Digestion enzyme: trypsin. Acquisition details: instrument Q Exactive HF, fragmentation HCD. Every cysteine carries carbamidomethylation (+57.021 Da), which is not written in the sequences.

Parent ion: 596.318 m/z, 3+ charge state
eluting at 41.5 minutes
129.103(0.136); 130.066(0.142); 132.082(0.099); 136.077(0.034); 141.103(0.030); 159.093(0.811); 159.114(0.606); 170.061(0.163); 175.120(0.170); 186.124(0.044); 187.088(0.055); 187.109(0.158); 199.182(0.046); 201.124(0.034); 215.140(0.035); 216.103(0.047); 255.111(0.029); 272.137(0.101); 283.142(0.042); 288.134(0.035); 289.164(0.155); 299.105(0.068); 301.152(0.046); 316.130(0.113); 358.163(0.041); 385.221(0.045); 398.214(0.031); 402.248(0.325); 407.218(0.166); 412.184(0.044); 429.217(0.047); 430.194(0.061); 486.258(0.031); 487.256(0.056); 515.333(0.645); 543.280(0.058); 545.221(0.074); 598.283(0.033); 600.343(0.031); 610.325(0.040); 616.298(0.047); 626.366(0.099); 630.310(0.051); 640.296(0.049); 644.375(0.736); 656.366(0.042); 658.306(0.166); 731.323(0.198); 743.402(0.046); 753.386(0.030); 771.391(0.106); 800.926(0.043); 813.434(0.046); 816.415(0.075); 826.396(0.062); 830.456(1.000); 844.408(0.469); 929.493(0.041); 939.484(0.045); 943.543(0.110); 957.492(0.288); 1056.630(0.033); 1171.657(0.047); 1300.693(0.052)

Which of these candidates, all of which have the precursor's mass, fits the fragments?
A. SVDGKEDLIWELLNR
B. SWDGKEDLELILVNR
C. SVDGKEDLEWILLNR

Choice A, SVDGKEDLIWELLNR.

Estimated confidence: near certain
Interpreted peaks:
- 159.093: Imm-W
- 159.114: a2
- 175.120: y1
- 186.124: internal GK
- 187.109: b2
- 272.137: y2-NH3
- 288.134: internal WE-CO
- 289.164: y2
- 301.152: internal DGK
- 316.130: internal WE
- 358.163: internal EDL
- 385.221: y3-NH3
- 402.248: y3
- 407.218: y6-NH3^2+
- 429.217: internal IWE
- 430.194: internal DGKE
- 486.258: internal KEDL
- 487.256: b5
- 515.333: y4
- 598.283: b6-H2O
- 616.298: b6
- 626.366: y5-H2O
- 644.375: y5
- 731.323: b7
- 743.402: y12^2+
- 800.926: y13^2+
- 813.434: y6-NH3
- 816.415: a8
- 826.396: b8-H2O
- 830.456: y6
- 844.408: b8
- 929.493: a9
- 939.484: b9-H2O
- 943.543: y7
- 957.492: b9
- 1056.630: y8
- 1171.657: y9
- 1300.693: y10